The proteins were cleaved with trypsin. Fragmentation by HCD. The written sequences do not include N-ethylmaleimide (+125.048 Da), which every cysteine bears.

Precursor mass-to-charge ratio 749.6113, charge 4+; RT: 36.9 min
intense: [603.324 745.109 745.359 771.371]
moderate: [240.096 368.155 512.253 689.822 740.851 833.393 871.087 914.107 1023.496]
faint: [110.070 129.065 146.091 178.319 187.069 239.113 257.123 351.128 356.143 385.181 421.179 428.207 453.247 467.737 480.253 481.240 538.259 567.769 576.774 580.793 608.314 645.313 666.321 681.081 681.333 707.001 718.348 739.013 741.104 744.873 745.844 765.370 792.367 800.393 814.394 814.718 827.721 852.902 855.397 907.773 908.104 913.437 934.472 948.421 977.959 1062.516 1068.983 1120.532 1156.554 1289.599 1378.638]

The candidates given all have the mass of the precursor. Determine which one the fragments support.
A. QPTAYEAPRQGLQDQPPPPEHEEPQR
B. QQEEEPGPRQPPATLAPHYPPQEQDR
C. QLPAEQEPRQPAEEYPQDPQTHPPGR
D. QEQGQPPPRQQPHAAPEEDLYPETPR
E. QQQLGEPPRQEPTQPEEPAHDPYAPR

E, namely QQQLGEPPRQEPTQPEEPAHDPYAPR. Counting the matched b and y ions gives 0 for A, 2 for B, 0 for C, 2 for D and 17 for E.

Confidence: firm
Fragment annotation:
110.070  imm(H)
187.069  int(GE)
239.113  b2-H2O
240.096  b2-NH3
257.123  b2
356.143  int(PEE)
368.155  b3-NH3
385.181  b3
421.179  int(PAHD)
428.207  y7++
480.253  b4-H2O
481.240  b4-NH3
512.253  y9++
538.259  b5-NH3
567.769  y10-H2O++
576.774  y10++
603.324  y5
608.314  int(PPRQE)
666.321  b6-H2O
689.822  y12++
718.348  y6
739.013  y19+++
745.109  prec-H2O++++
745.359  prec-H2O++++ isotope
771.371  y20+++
800.393  b14-H2O++
814.394  y21+++
833.393  y22+++
852.902  y15++
871.087  y23+++
913.437  b16-H2O++
977.959  b17-H2O++
1023.496  y9
1156.554  y20++
1378.638  y12